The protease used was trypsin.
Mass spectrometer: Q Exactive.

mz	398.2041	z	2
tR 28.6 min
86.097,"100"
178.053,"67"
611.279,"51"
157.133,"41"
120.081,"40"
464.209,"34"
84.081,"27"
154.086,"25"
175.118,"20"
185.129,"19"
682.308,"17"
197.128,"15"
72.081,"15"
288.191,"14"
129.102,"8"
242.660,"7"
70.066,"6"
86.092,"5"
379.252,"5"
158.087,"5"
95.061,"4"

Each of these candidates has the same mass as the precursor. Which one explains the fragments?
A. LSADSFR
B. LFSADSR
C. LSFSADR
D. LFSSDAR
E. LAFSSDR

Candidate E. Per candidate, the matched b and y ions number 2 for A, 2 for B, 2 for C, 2 for D and 5 for E.

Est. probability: 99%
Annotation: 86.097 is immonium L/I | 120.081 is immonium F | 157.133 is a2 | 175.118 is y1 | 185.129 is b2 | 464.209 is y4 | 611.279 is y5 | 682.308 is y6